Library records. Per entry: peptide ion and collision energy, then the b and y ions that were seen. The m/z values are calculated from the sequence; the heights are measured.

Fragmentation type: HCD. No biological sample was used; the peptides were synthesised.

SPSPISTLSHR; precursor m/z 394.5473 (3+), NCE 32
156.593	5	y2(2+)
175.119	34	y1
185.092	64	b2
200.109	7	y3(2+)
256.651	7	y4(2+)
272.124	9	b3
307.174	4	y5(2+)
312.178	17	y2
350.690	7	y6(2+)
369.177	6	b4
399.210	93	y3
407.233	3	y7(2+)
455.759	17	y8(2+)
482.261	7	b5
499.275	6	y9(2+)
512.294	39	y4
569.293	2	b6
613.342	29	y5
670.341	2	b7
700.374	100	y6
813.458	25	y7
910.510	5	y8

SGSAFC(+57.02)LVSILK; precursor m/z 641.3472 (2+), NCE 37
145.061	63	b2
147.113	50	y1
232.093	82	b3
260.197	74	y2
303.130	18	b4
373.281	24	y3
416.752	6	y7(2+)
450.198	7	b5
460.313	100	y4
490.286	3	y8(2+)
559.381	49	y5
672.465	53	y6
832.496	87	y7
979.565	47	y8
1050.602	12	y9
1137.634	3	y10

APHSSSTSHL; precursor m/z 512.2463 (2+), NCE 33
132.102	9	y1
169.097	15	b2
269.161	38	y2
306.156	18	b3
356.193	9	y3
428.201	100	y8(2+)
446.699	7	b9(2+)
457.241	5	y4
476.728	30	y9(2+)
544.273	5	y5
631.305	22	y6
718.337	67	y7
755.332	9	b8
855.396	41	y8

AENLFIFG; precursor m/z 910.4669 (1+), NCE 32
201.087	20	b2
223.108	11	y2
315.130	100	b3
336.192	2	y3
428.214	55	b4
575.282	35	b5
688.366	10	b6
835.435	2	b7

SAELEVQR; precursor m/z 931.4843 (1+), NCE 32
159.076	11	b2
175.119	88	y1
288.119	79	b3
303.178	13	y2
401.203	55	b4
402.246	62	y3
530.246	84	b5
629.314	37	b6
644.373	100	y5

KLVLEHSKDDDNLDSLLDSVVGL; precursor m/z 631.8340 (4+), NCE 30
132.102	52	y1
189.123	100	y2
242.186	3	b2
288.192	33	y3
341.255	2	b3
541.606	12	b14(3+)
570.616	19	b15(3+)
583.381	2	b5
608.311	12	b16(3+)
646.006	10	b17(3+)
684.348	28	b18(3+)
697.849	9	b12(2+)
713.359	37	b19(3+)
720.440	6	b6
754.391	9	b13(2+)
798.411	2	b22(3+)
811.905	19	b14(2+)
855.421	38	b15(2+)
902.944	20	y17(2+)
911.963	60	b16(2+)
968.505	22	b17(2+)
1026.018	19	b18(2+)
1069.534	35	b19(2+)
1119.068	16	b20(2+)

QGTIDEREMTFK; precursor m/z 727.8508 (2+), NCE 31
147.113	100	y1
186.087	24	b2
287.135	28	b3
294.181	81	y2
395.229	32	y3
465.220	19	b8(2+)
470.731	45	y7(2+)
515.246	10	b5
526.269	16	y4
528.245	6	y8(2+)
581.264	9	b10(2+)
584.787	8	y9(2+)
635.311	16	y10(2+)
654.798	29	b11(2+)
655.312	25	y5
663.822	22	y11(2+)
800.390	3	b7
811.413	17	y6
929.432	8	b8
940.456	53	y7
1055.483	45	y8
1060.473	13	b9
1161.521	23	b10
1168.567	23	y9
1269.614	18	y10
1308.589	21	b11
1326.636	21	y11

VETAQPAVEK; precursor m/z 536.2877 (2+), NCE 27
147.113	3	y1
229.118	59	b2
276.155	6	y2
330.166	11	b3
336.190	2	y6(2+)
375.224	3	y3
401.203	3	b4
422.232	7	y8(2+)
486.753	2	y9(2+)
529.262	5	b5
543.314	59	y5
671.372	14	y6
697.352	4	b7
742.409	22	y7
796.420	2	b8
843.457	100	y8
972.500	14	y9

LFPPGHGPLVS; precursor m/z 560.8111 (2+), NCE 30
106.050	9	y1
205.118	15	y2
261.160	3	b2
353.687	13	b7(2+)
358.213	44	b3
402.214	15	b8(2+)
415.255	5	y4
455.265	2	b4
458.756	74	b9(2+)
472.277	8	y5
508.290	27	b10(2+)
512.287	2	b5
609.336	12	y6
649.346	11	b6
666.357	7	y7
706.367	21	b7
763.410	100	y8
916.504	28	b9
1015.572	3	b10

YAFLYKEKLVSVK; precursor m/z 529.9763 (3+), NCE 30
147.113	12	y1
235.108	31	b2
246.181	4	y2
333.213	8	y3
382.176	7	b3
432.282	5	y4
465.803	6	y8(2+)
495.260	1	b4
545.366	6	y5
547.334	25	y9(2+)
603.876	28	y10(2+)
673.461	3	y6
677.411	100	y11(2+)
712.929	57	y12(2+)
802.503	8	y7
930.598	6	y8
1093.662	6	y9